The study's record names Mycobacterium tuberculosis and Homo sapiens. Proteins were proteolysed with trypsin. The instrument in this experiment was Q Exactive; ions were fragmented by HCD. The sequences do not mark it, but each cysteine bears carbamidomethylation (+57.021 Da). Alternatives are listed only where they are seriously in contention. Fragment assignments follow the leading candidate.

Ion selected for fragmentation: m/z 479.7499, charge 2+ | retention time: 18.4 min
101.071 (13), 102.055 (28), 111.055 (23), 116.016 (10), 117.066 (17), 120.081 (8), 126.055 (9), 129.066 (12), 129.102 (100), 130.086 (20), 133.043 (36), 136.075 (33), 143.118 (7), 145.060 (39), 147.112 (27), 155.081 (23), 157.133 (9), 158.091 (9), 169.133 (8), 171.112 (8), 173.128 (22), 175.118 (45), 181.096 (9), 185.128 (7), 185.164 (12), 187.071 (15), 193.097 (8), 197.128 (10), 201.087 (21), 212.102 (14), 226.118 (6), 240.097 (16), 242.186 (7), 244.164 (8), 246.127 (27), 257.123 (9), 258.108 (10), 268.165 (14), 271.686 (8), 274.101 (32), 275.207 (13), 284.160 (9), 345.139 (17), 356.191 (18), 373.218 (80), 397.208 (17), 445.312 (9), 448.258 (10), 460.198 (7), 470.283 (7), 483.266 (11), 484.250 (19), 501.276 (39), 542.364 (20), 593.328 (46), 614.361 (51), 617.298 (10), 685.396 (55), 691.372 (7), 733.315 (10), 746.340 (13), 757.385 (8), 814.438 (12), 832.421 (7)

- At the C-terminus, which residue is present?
  Arginine, symbol R.

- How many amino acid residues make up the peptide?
  9 residues long.

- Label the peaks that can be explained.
  373.22  y3
685.40  y6
614.36  y5
175.12  y1
145.06  b2
501.28  y4
274.10  b3
102.06  imm E
484.25  y4-NH3
356.19  y3-NH3
117.07  a2
345.14  b4
240.10  internal-GEA-H2O
101.07  imm Q
814.44  y7
483.27  y4-H2O
258.11  internal-GEA
158.09  y1-NH3

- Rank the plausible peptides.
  {"SGEALQPTR": "99%"}

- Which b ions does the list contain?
  b2, b3 and b4.

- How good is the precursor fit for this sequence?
  Using the theoretical m/z of 479.7513, one obtains an error of -2.8 ppm.

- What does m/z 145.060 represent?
  m/z 145.060, ion b2, the first 2 residues (SG), charge 1+.

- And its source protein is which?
  BPI fold-containing family B member 2 (BPIFB2, Q8N4F0, Homo sapiens), residues 60 to 68.